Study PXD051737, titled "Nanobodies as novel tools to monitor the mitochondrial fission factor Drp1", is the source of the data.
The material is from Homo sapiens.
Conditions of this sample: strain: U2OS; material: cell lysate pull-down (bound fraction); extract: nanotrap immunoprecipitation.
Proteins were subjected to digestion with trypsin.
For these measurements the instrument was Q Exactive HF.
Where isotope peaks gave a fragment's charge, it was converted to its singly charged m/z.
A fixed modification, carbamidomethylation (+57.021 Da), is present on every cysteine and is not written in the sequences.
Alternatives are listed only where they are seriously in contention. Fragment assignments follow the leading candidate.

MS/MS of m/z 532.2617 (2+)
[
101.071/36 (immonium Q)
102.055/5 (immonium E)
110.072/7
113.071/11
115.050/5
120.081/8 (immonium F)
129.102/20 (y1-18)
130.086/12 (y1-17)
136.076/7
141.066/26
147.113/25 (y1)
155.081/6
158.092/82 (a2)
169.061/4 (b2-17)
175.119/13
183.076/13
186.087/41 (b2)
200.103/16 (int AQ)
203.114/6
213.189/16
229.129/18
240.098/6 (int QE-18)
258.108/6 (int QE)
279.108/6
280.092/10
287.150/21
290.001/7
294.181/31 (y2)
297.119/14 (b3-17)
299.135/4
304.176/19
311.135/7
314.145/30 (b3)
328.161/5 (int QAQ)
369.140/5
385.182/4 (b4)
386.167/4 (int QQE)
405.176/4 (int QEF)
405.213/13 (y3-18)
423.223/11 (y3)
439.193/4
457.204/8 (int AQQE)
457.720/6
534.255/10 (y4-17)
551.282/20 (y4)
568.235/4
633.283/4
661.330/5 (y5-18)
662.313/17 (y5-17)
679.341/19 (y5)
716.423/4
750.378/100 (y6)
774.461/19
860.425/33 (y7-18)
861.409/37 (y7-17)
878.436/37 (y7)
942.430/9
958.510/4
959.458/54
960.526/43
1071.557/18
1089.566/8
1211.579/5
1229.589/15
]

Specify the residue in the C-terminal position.
K = lysine.

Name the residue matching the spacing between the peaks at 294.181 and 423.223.
The residue mass of glutamate (E) is 129.043, which matches the gap of 129.042.

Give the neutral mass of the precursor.
1062.509 Da; that is (m/z − 1.00728) times 2.

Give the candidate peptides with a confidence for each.
NAQAQQEFK, 0.99

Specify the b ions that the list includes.
b2, b3 and b4.